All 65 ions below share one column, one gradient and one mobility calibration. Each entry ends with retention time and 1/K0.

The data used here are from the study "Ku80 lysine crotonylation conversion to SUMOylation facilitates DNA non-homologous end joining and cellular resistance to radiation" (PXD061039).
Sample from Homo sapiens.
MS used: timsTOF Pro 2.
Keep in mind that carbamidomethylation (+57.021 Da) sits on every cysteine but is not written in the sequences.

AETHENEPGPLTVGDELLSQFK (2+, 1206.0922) RT 73.3 min; 1/K0 = 1.280
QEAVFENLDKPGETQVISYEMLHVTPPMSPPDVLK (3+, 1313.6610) RT 77.6 min; 1/K0 = 1.317
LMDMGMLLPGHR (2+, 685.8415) RT 50.7 min; 1/K0 = 1.021
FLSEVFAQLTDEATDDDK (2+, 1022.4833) RT 77.3 min; 1/K0 = 1.193
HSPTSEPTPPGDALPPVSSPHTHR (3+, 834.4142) RT 15.1 min; 1/K0 = 0.944
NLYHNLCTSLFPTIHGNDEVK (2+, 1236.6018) RT 48.8 min; 1/K0 = 1.314
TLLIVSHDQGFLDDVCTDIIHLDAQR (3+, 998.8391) RT 77.7 min; 1/K0 = 1.208
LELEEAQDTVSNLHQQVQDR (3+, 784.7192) RT 40.3 min; 1/K0 = 0.957
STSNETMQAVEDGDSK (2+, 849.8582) RT 11.2 min; 1/K0 = 1.045
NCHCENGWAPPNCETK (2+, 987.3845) RT 8.7 min; 1/K0 = 1.120
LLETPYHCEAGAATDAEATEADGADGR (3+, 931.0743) RT 28.7 min; 1/K0 = 1.006
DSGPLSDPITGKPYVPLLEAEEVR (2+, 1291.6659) RT 71.9 min; 1/K0 = 1.339
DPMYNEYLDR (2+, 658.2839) RT 32.7 min; 1/K0 = 0.949
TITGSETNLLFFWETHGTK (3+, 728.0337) RT 68.9 min; 1/K0 = 0.963
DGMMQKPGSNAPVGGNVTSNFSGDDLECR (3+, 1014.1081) RT 39.7 min; 1/K0 = 1.026
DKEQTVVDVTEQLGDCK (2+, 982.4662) RT 35.1 min; 1/K0 = 1.166
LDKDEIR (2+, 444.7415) RT 0.5 min; 1/K0 = 0.811
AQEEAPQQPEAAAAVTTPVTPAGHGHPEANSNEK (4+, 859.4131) RT 19.3 min; 1/K0 = 1.035
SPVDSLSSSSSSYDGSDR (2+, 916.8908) RT 19.9 min; 1/K0 = 1.094
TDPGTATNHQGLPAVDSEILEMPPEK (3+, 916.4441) RT 52.8 min; 1/K0 = 0.991
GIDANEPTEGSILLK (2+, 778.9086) RT 39.5 min; 1/K0 = 1.026
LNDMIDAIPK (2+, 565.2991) RT 39.5 min; 1/K0 = 0.880
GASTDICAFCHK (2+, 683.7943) RT 12.7 min; 1/K0 = 0.988
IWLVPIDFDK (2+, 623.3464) RT 76.8 min; 1/K0 = 0.931
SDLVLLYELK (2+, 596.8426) RT 62.4 min; 1/K0 = 0.934
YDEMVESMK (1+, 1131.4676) RT 17.0 min; 1/K0 = 1.033
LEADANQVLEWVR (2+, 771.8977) RT 61.3 min; 1/K0 = 1.021
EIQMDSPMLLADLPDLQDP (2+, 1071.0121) RT 86.4 min; 1/K0 = 1.234
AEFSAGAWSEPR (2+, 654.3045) RT 28.9 min; 1/K0 = 0.999
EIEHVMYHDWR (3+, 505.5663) RT 18.4 min; 1/K0 = 0.811
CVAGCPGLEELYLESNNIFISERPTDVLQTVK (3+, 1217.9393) RT 80.7 min; 1/K0 = 1.175
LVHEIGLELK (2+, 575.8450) RT 28.2 min; 1/K0 = 0.927
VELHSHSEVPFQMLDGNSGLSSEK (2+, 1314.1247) RT 41.5 min; 1/K0 = 1.329
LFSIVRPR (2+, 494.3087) RT 22.5 min; 1/K0 = 0.877
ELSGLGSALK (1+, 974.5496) RT 25.9 min; 1/K0 = 1.137
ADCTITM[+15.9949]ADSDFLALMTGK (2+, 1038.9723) RT 79.0 min; 1/K0 = 1.194
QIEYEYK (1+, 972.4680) RT 10.1 min; 1/K0 = 1.112
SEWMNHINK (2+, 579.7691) RT 9.0 min; 1/K0 = 0.896
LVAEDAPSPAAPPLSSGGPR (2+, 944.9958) RT 33.0 min; 1/K0 = 1.125
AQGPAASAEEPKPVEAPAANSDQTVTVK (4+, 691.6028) RT 22.3 min; 1/K0 = 0.999
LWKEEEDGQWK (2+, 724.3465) RT 16.9 min; 1/K0 = 1.015
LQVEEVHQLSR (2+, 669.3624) RT 15.6 min; 1/K0 = 1.000
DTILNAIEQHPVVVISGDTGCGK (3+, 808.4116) RT 65.4 min; 1/K0 = 0.949
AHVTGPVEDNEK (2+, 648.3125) RT 2.2 min; 1/K0 = 0.923
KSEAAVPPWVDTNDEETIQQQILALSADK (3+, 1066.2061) RT 76.9 min; 1/K0 = 1.082
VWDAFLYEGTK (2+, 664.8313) RT 52.4 min; 1/K0 = 0.963
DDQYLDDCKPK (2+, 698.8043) RT 8.4 min; 1/K0 = 0.997
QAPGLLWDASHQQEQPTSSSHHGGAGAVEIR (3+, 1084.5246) RT 27.7 min; 1/K0 = 1.119
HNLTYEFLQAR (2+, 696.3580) RT 31.8 min; 1/K0 = 1.008
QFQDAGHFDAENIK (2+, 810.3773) RT 21.7 min; 1/K0 = 1.076
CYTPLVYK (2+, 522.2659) RT 22.4 min; 1/K0 = 0.921
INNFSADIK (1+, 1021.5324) RT 18.2 min; 1/K0 = 1.151
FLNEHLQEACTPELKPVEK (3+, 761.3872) RT 30.9 min; 1/K0 = 0.995
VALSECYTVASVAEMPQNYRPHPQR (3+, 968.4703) RT 42.9 min; 1/K0 = 1.054
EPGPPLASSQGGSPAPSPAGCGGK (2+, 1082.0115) RT 20.9 min; 1/K0 = 1.188
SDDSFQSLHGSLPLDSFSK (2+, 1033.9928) RT 52.1 min; 1/K0 = 1.188
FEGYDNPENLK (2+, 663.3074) RT 22.7 min; 1/K0 = 0.946
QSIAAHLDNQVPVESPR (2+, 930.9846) RT 26.2 min; 1/K0 = 1.141
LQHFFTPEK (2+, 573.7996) RT 14.8 min; 1/K0 = 0.895
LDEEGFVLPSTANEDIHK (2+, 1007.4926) RT 41.5 min; 1/K0 = 1.229
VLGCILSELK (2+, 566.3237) RT 52.2 min; 1/K0 = 0.914
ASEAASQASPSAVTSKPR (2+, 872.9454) RT 6.2 min; 1/K0 = 1.143
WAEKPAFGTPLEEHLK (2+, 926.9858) RT 33.2 min; 1/K0 = 1.166
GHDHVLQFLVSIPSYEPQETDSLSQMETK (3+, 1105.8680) RT 69.4 min; 1/K0 = 1.091
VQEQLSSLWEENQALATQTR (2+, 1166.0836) RT 55.2 min; 1/K0 = 1.256